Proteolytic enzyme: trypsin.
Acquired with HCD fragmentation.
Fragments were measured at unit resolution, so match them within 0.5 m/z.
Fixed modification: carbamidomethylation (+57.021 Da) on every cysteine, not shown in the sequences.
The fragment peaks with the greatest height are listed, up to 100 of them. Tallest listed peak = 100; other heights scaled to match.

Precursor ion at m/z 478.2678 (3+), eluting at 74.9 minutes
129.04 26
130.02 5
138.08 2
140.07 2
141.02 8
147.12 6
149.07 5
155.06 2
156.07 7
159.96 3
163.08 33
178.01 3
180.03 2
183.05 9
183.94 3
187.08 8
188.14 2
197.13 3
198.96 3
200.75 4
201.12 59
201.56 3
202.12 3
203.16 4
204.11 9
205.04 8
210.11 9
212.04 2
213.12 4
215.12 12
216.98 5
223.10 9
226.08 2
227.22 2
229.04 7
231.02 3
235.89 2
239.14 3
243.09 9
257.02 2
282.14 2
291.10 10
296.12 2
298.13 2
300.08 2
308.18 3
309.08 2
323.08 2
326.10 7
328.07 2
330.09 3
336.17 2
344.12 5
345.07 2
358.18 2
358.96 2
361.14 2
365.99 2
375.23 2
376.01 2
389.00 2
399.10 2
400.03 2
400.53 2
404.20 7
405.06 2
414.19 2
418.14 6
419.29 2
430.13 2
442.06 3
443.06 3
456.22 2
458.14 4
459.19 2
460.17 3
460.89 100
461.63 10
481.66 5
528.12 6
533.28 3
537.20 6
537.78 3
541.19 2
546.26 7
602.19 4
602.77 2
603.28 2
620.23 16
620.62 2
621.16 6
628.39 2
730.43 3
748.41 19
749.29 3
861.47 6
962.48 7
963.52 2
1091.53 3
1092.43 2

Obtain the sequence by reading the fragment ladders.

The uncharged mass of the precursor at m/z 478.2678 (3+) is 1431.782 Da.

y ladder (C-terminus first), start = water + proton (19.018):
y1 147.12: +128.10 = K/Q
y2 204.11: +56.99 = G
y3 291.10: +86.99 = S
y4 404.20: +113.10 = L/I
y5 533.28: +129.08 = E
y6 620.23: +86.95 = S
y7 748.41: +128.18 = K/Q
y8 861.47: +113.06 = L/I
y9 962.48: +101.01 = T
y10 1091.53: +129.05 = E
Gap between the last y ion and the whole peptide (MH+): 341.26 = an unread stretch

The steps fix <341.26>ETL(K/Q)SELSG(K/Q), where a mass stands for residues that they leave open. Each L may be isoleucine.

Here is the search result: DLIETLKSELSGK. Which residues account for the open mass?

The gap of 341.26 is DLI, calculated 341.195.
Peptide mass: 1431.782 Da (calculated).

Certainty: very high
Matched peaks:
147.12,y1
204.11,y2
291.10,y3
404.20,y4
533.28,y5
620.23,y6
748.41,y7
861.47,y8
962.48,y9
1091.53,y10
546.26,y10++
602.77,y11++
229.04,b2
129.04,y1-H2O
187.08,y2-NH3
201.12,a2
405.06,y4 isotope
749.29,y7 isotope
963.52,y9 isotope
1092.43,y10 isotope